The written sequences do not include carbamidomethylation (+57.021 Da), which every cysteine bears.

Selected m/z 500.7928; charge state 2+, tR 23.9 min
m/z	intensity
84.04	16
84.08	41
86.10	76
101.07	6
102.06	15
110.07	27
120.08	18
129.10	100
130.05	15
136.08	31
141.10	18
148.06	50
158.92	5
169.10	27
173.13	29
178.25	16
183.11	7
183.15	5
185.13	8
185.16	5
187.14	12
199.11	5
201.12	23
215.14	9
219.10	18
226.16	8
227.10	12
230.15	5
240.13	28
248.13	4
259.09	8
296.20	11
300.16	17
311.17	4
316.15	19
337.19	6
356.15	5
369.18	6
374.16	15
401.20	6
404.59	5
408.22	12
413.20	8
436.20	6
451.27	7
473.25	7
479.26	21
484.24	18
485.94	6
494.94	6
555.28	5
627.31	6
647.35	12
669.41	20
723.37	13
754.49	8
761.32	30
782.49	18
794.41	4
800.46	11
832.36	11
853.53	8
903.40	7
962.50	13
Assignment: TVLRQAIAE 98%
Mass error: -0.2 ppm; Matched intensity: 33%; Cleavages seen: 4 of 8; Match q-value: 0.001; Stretches of unproven order: T1-V2, L3-A6
Annotation:
148.06	y1
219.10	y2
800.46	y7
201.12	b2
669.41	b6
782.49	b7
853.53	b8
130.05	y1-18
183.11	b2-18
296.20	b3-18
173.13	a2
754.49	a7
84.04	imm E-18
86.10	imm L/I
101.07	imm Q
102.06	imm E

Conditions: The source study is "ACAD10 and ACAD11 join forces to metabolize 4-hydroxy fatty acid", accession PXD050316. Sample from Homo sapiens. The sample: material: cell lysate affinity pull-down; extract: anti-HA pull-down. Digested with Glu-C. The measurements used Orbitrap Fusion Lumos as the mass spectrometer and HCD for fragmentation.